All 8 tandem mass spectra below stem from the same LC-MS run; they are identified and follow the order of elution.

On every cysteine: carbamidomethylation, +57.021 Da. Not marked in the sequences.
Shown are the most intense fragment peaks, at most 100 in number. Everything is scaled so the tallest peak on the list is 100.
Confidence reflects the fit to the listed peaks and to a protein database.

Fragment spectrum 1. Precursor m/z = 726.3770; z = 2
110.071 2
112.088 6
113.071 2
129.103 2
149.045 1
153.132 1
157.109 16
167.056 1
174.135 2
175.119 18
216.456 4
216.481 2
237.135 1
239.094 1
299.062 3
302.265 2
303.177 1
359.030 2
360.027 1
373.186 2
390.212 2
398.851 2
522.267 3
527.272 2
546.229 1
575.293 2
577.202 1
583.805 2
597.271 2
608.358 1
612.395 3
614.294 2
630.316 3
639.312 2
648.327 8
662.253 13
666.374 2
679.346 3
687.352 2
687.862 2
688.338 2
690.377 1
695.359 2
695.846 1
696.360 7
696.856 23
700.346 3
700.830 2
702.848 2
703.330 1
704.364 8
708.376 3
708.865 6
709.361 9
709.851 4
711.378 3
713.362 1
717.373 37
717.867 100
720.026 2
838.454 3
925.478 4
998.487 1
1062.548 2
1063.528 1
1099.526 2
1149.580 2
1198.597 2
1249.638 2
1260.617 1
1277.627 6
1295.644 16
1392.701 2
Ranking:
1. RPVTGNNVSHSQR (0.99)
Matched peaks: {"y1 +R": 175.119, "y2 +Q": 303.177, "y3 +S": 390.212, "y4 +H": 527.272, "y5 +S": 614.294, "y6 +V": 713.362, "y9 +GNN": 998.487, "y10 +T": 1099.526, "y11 +V": 1198.597, "y12 +P": 1295.644, "y12^2": 648.327, "b8": 838.454, "b9 +S": 925.478, "b10 +H": 1062.548, "b11 +S": 1149.580, "b11^2": 575.293, "b12 +Q": 1277.627, "b12^2": 639.312, "y1-H2O": 157.109, "y3-NH3": 373.186, "y5-NH3": 597.271, "y6-H2O": 695.359, "b2-NH3": 237.135, "b12-NH3": 1260.617, "b12-H2O^2": 630.316, "a12": 1249.638, "precursor-H2O^2": 717.373, "precursor-NH3^2": 717.867, "immonium H": 110.071, "immonium R-NH3": 112.088}

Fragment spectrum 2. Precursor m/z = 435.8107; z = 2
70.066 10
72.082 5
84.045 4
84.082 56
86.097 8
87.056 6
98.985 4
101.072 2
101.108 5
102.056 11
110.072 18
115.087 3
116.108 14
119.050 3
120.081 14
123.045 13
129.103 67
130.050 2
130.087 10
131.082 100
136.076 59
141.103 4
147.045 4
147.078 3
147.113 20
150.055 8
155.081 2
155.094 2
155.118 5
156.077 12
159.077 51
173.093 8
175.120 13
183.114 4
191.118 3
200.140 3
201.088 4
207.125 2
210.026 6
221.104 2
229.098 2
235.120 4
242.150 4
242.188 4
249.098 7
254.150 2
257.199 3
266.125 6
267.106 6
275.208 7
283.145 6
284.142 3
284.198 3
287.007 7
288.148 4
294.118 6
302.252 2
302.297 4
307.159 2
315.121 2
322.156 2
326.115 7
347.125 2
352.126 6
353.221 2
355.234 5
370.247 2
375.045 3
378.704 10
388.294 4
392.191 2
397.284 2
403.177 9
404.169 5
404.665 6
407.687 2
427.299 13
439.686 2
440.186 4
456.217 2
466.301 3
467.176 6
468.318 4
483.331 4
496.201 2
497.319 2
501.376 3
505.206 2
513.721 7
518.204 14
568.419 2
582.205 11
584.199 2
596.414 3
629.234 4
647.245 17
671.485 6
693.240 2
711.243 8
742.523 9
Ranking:
1. KAIGILKK (0.90)
Matched peaks: {"y1 +K": 147.113, "y2 +K": 275.208, "y3 +L": 388.294, "y4 +I": 501.376, "y6 +IG": 671.485, "y7 +A": 742.523, "b2 +KA": 200.140, "b4 +IG": 370.247, "b5 +I": 483.331, "b6 +L": 596.414, "y1-H2O": 129.103, "y1-NH3": 130.087, "y2-H2O": 257.199, "b2-NH3": 183.114, "b4-NH3": 353.221, "b5-NH3": 466.301, "a1": 101.108, "a6": 568.419, "precursor-NH3^2": 427.299, "immonium K-NH3": 84.082, "immonium L/I": 86.097}

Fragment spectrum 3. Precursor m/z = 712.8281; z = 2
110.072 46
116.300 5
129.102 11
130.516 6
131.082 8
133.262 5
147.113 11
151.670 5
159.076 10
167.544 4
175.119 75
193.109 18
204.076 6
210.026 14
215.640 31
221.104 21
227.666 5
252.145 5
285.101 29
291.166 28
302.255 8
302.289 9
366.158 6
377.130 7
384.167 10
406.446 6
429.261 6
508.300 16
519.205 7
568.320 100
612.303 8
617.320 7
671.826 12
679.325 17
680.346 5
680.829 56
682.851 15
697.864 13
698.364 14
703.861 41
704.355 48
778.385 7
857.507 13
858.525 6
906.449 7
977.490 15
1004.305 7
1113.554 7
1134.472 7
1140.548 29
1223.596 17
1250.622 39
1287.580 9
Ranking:
1. HM(+15.99)YAQVTTADGSK (0.99)
Matched peaks: {"y1 +K": 147.113, "y3 +GS": 291.166, "y7": 679.325, "y8 +V": 778.385, "y9 +Q": 906.449, "y10 +A": 977.490, "y11 +Y": 1140.548, "y12 +M(+15.99)": 1287.580, "b2 +HM(+15.99)": 285.101, "b4 +YA": 519.205, "b10": 1134.472, "y1-H2O": 129.102, "b2-CH4SO": 221.104, "b3-CH4SO": 384.167, "precursor-CH4SO^2": 680.829, "immonium H": 110.072}

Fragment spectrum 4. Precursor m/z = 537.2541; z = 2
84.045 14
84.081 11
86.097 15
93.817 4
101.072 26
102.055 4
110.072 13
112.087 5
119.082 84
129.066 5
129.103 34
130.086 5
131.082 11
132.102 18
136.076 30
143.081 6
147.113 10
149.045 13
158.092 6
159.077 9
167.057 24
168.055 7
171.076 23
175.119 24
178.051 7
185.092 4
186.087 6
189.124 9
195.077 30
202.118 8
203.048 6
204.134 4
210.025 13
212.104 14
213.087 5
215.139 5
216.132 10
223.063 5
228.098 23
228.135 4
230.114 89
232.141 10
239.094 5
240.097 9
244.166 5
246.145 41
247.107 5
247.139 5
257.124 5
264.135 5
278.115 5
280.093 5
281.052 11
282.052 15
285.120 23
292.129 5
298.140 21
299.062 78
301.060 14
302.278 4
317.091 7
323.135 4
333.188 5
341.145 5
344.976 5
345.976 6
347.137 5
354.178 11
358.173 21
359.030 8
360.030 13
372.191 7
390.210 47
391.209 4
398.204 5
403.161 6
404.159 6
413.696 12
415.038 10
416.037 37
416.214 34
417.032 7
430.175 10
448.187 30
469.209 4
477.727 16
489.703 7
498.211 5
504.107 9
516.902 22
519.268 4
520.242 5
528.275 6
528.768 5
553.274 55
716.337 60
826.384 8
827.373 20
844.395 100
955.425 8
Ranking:
1. TQQYYGTGR (0.99)
Matched peaks: {"y1 +R": 175.119, "y2 +G": 232.141, "y3 +T": 333.188, "y4 +G": 390.210, "y5 +Y": 553.274, "y6 +Y": 716.337, "y7 +Q": 844.395, "b2 +TQ": 230.114, "b3 +Q": 358.173, "y1-NH3": 158.092, "y7-H2O": 826.384, "y7-NH3": 827.373, "y7-H2O^2": 413.696, "y8-NH3": 955.425, "y8-H2O^2": 477.727, "b2-H2O": 212.104, "b2-NH3": 213.087, "b3-NH3": 341.145, "a2": 202.118, "immonium Q-NH3": 84.045, "immonium Q": 101.072, "immonium R-NH3": 112.087, "immonium Y": 136.076}

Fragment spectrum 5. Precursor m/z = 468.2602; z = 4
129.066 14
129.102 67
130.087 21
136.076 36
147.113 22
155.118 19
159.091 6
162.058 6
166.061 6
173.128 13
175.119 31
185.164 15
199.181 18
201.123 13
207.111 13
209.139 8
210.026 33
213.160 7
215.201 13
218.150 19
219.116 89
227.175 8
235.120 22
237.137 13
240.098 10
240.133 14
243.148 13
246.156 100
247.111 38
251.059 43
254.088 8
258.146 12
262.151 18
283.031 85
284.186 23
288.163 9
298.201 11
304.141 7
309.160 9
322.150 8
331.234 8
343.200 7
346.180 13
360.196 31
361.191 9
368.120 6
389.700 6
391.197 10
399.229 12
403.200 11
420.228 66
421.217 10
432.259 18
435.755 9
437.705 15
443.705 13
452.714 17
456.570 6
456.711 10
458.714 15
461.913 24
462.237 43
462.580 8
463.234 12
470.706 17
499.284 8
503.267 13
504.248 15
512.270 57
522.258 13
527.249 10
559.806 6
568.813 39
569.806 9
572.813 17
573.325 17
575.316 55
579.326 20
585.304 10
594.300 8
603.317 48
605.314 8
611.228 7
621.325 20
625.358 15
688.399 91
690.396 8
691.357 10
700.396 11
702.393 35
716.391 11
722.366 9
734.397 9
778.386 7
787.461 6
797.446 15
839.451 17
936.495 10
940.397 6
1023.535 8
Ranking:
1. EKYTVLISPHVNKDAR (0.99)
Matched peaks: {"y1 +R": 175.119, "y2 +A": 246.156, "y5 +NKD": 603.317, "y6 +V": 702.393, "y7 +H": 839.451, "y7^2": 420.228, "y8 +P": 936.495, "y9 +S": 1023.535, "y9^2": 512.270, "y10^2 +I": 568.813, "y11^2 +L": 625.358, "b2 +EK": 258.146, "b4 +YT": 522.258, "b5 +V": 621.325, "y5-H2O": 585.304, "y9-H2O^2": 503.267, "y10-H2O^2": 559.806, "b2-H2O": 240.133, "b3-H2O": 403.200, "b4-H2O": 504.248, "b6-H2O": 716.391, "internal SPH-H2O": 304.141, "internal SPH": 322.150, "internal SPHV": 421.217, "internal PHVNKD": 691.357, "immonium Y": 136.076}

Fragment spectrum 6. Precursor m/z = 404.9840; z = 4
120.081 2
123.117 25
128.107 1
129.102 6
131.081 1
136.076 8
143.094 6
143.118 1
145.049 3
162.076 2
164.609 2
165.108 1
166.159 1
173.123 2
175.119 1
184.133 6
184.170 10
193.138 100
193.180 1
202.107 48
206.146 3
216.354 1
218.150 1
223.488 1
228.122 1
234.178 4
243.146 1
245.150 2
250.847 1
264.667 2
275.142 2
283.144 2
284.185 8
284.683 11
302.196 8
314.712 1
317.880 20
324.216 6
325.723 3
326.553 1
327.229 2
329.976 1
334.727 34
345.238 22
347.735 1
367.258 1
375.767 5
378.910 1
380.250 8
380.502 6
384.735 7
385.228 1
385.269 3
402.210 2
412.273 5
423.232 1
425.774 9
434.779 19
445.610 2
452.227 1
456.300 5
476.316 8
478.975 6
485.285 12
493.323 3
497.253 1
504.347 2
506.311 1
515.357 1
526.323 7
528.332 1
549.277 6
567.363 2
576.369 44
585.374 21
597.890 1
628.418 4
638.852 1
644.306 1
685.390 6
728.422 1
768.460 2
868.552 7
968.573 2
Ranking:
1. LGGLGDKVTVKPGYGR (0.90)
Matched peaks: {"y1 +R": 175.119, "y4 +GYG": 452.227, "y5 +P": 549.277, "y5^2": 275.142, "y12^2": 638.852, "a2": 143.118, "immonium Y": 136.076}

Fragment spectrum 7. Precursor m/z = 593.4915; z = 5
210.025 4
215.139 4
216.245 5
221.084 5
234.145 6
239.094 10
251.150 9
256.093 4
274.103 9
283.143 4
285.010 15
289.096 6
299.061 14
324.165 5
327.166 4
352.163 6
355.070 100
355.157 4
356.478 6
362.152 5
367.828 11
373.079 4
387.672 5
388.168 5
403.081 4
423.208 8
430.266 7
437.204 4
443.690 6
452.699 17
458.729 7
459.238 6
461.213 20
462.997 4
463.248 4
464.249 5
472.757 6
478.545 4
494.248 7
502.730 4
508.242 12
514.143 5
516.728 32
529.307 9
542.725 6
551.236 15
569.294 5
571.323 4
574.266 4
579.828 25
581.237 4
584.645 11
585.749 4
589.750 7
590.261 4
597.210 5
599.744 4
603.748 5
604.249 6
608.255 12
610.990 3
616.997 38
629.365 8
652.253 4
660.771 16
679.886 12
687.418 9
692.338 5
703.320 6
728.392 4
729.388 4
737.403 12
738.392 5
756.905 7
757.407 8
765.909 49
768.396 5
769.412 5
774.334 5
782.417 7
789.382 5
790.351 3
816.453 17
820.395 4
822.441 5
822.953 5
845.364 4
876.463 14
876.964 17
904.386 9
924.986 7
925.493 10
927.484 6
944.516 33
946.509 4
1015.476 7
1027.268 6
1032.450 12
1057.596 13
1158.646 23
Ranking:
1. IHAHDESNQCNIGD(+14.02)TVTIQETRPVSK (0.85)
2. IHAHDE(+14.02)SNQCNIGDTVTIQETRPVSK (0.10)
Matched peaks (best match): {"y2 +SK": 234.145, "y4 +PV": 430.266, "y6 +TR": 687.418, "y7 +E": 816.453, "y8 +Q": 944.516, "y8^2": 472.757, "y9 +I": 1057.596, "y9^2": 529.307, "y10 +T": 1158.646, "y10^2": 579.828, "y11^2 +V": 629.365, "y12^2 +T": 679.886, "b2 +IH": 251.150, "b4 +AH": 459.238, "b5 +D": 574.266, "b6 +E": 703.320, "b6^2": 352.163, "b7 +S": 790.351, "b8 +N": 904.386, "b8^2": 452.699, "b9 +Q": 1032.450, "b9^2": 516.728, "y8-NH3": 927.484, "y8-NH3^2": 464.249, "y10-NH3^2": 571.323, "b8-H2O^2": 443.690, "b15-NH3^2": 845.364, "internal CNI": 388.168}

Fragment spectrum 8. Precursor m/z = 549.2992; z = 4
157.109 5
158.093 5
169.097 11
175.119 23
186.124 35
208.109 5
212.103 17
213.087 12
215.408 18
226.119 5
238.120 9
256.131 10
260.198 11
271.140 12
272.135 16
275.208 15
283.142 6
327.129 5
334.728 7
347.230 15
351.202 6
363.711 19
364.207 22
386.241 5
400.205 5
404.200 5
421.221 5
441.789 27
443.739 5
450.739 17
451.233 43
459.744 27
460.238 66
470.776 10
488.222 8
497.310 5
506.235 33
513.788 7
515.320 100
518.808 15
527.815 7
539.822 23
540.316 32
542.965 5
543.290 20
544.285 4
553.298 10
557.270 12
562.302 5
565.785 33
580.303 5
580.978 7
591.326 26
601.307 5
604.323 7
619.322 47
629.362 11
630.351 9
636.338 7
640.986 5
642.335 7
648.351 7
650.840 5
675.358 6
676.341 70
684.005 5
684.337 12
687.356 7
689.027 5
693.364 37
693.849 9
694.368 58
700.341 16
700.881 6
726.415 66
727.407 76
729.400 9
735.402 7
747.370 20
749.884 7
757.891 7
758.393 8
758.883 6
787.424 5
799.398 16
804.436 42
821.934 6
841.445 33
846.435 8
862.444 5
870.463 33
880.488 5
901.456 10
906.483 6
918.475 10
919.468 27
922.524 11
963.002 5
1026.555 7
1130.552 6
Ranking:
1. IGVNAPKDVAVHREEIYQR (0.90)
Matched peaks: {"y1 +R": 175.119, "y8": 1130.552, "y8^2": 565.785, "y10^2 +AV": 650.840, "y12^2 +DV": 757.891, "y13^2 +K": 821.934, "y14^2 +P": 870.463, "y15^3 +A": 604.323, "y16^2 +N": 963.002, "y16^3": 642.335, "y17^3 +V": 675.358, "y18^3 +G": 694.368, "y1-H2O": 157.109, "y1-NH3": 158.093, "y4-NH3": 562.302, "y8-NH3^2": 557.270, "b14-NH3^2": 735.402, "y12^2+i": 758.393}
Apparently also in the isolation window: FGKVEDAVVM(+15.99)YDKK (3+), giving y2 275.208, y4 553.298, b7 747.370, y6 799.398, b8 846.435

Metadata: Proteolysis was carried out with trypsin. Instrument: Q Exactive HF-X (fragmentation by HCD).